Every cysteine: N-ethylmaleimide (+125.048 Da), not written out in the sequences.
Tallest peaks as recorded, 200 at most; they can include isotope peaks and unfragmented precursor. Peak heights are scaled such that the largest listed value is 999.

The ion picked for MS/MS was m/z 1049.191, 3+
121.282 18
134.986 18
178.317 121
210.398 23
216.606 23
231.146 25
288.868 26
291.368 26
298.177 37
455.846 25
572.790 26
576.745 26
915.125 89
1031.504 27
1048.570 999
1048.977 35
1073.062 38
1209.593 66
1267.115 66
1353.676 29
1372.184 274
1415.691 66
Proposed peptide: TTLSPIDGSEVVQRPYPTSNAELDATVER (low)
Measured neutral mass: 3144.551 Da
Peaks accounted for: 298.177 is b3-H2O; 1073.062 is y19 2+; 1209.593 is y22 2+; 1267.115 is y23 2+; 1372.184 is b26 2+; 1415.691 is y26 2+

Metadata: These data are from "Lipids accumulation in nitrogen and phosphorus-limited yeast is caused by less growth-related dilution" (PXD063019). The study's record names Yarrowia lipolytica and Rhodotorula toruloides. Recorded for this sample: strain: IFO0880; material: cells; method: label-free data-dependent acquisition, Orbitrap Fusion Lumos. Protease used: trypsin. How were the ions fragmented? By HCD.